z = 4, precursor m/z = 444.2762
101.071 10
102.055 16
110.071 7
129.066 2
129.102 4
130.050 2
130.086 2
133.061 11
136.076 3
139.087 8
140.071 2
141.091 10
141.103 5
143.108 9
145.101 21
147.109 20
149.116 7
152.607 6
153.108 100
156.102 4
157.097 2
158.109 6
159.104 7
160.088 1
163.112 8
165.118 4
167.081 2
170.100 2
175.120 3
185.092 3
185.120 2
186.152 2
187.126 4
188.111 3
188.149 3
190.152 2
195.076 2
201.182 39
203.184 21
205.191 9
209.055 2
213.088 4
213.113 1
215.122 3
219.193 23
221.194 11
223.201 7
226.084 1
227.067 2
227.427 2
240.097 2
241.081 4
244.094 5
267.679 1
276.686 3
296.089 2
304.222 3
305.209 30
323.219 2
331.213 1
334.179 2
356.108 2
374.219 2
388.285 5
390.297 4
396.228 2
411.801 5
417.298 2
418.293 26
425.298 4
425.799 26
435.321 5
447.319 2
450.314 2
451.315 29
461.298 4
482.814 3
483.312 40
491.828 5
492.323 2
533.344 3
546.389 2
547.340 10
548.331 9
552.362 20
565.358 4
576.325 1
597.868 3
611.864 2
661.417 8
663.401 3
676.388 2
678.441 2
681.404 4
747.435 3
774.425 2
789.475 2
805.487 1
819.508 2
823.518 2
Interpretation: (+304.21)-LK(+304.21)DQETK(+304.21) (prob. 0.98)
Modifications: an iTRAQ 8-plex tag on the N-terminus, an iTRAQ 8-plex tag on K2 and an iTRAQ 8-plex tag on K7
Mass error: -0.4 ppm
Cleavages seen: 6 of 6
Ions assigned: 101.07: imm. Q, 102.06: imm. E, 267.68: y(2)-H2O++, 276.69: y(2)++, 305.21: cleaved tag, 390.30: a(1), 396.23: y(4)-H2O++, 418.29: b(1), 425.80: b(2)++, 451.32: y(1), 483.31: b(3)++, 547.34: b(4)++, 552.36: y(2), 611.86: b(5)++, 676.39: internal-K(+304.21)DQ, 681.40: y(3)

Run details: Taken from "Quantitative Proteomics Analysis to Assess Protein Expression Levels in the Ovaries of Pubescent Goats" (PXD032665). Sampled organism(s): Capra hircus. Recorded for this sample: strain: Anhui white goat; material: ovary; itraq mix: prepubertal and pubertal ovaries. Cleavage enzyme: trypsin. The mass spectrometer used for acquisition was Q Exactive HF.